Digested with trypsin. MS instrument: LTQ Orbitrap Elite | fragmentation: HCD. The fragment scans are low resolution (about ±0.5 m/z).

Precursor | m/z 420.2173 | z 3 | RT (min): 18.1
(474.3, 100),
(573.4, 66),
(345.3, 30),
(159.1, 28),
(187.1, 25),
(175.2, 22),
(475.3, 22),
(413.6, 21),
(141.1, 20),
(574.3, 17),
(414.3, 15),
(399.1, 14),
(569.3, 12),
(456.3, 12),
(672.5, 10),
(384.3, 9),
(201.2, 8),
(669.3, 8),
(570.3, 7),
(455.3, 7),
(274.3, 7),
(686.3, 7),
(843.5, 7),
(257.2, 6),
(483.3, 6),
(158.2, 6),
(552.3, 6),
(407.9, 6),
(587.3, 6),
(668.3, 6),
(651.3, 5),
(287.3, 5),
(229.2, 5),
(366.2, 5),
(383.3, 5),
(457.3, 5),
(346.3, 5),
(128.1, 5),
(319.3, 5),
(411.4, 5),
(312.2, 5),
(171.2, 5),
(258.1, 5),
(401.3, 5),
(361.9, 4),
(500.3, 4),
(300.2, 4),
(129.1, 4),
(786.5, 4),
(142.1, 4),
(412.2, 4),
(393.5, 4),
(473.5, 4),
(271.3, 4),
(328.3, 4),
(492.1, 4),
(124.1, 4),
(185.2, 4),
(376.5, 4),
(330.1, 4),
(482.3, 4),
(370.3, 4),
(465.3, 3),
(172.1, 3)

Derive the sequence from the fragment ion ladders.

Since the precursor at m/z 420.2173 has charge 3+, its neutral mass is 1257.630 Da.

We read the y series from the C-terminus, starting from water plus a proton (19.018):
y1 175.2: +156.2 = R
y2 274.3: +99.1 = V
y3 345.3: +71.0 = A
y4 474.3: +129.0 = E
y5 573.4: +99.1 = V
y6 672.5: +99.1 = V
y7 786.5: +114.0 = N
y8 843.5: +57.0 = G
Last y -> MH+ (whole peptide): 415.1 = an unresolved gap

b-ion series, N-terminus onward, starting at 1.007 (a proton):
b? 187.1: +186.1 = a gap that fits W, or A + D, or E + G, or S + V (order open)
b? 587.3: +400.2 = an unresolved gap
b? 686.3: +99.0 = V

Across the two ladders, b 187.1 to the complement of y 843.5: 229.0 = a gap that fits D + N, or K/Q + T (order open)

So far the sequence reads <186.1><229.0>GNVVEAVR, with masses in place of the unread parts.

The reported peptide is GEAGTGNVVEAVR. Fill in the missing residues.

GE weighs 186.064, for the gap of 186.1.
AGT weighs 229.106, for the gap of 229.0.
Whole peptide: calculated 1257.631 Da, measured 1257.630.

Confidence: 99%
Matched peaks: 175.2 (y1), 274.3 (y2), 345.3 (y3), 474.3 (y4), 573.4 (y5), 672.5 (y6), 786.5 (y7), 843.5 (y8), 187.1 (b2), 587.3 (b7), 686.3 (b8), 257.2 (y2-NH3), 456.3 (y4-H2O), 455.3 (b6-H2O), 569.3 (b7-H2O), 668.3 (b8-H2O), 384.3 (b9-H2O²⁺), 159.1 (a2), 414.3 (precursor-H2O³⁺), 475.3 (y4 13C), 574.3 (y5 13C)